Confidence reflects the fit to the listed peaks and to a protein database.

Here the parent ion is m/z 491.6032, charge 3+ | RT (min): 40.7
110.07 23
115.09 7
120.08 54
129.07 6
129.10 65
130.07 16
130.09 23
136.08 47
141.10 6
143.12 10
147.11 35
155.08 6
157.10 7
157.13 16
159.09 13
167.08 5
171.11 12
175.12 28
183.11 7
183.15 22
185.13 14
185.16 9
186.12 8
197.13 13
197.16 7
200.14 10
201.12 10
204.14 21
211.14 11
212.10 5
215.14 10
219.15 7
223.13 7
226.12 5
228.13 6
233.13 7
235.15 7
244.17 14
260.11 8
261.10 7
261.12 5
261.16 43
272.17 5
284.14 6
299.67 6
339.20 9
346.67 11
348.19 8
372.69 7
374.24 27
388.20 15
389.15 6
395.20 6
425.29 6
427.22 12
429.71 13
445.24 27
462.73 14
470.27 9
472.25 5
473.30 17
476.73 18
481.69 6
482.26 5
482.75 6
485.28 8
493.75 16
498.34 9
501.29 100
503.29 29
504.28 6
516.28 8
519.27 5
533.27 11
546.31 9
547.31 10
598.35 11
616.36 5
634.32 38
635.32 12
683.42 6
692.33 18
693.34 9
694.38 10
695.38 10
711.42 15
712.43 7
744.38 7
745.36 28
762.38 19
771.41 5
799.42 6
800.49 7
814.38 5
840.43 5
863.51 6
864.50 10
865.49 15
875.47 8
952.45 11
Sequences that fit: {"KAGMIPLQMELGGK": 0.99}
Modifications: none
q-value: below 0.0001
Fragment matches: y1-H2O = 129.10, y1-NH3 = 130.09, y1 = 147.11, b2-NH3 = 183.11, y2-H2O = 186.12, b2 = 200.14, y2 = 204.14, int(LGG) = 228.13, int(AGM) = 260.11, y3 = 261.16, b6 2+ = 299.67, int(PLQ) = 339.20, y7-H2O 2+ = 372.69, y4 = 374.24, b4 = 388.20, int(QME) = 389.15, y5-H2O = 485.28, b5 = 501.29, y5 = 503.29, b6 = 598.35, y6 = 634.32, b7 = 711.42, y7-H2O = 744.38, y7-NH3 = 745.36, y7 = 762.38, y8 = 875.47

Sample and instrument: The proteins were cleaved with trypsin. MS/MS fragmentation: HCD.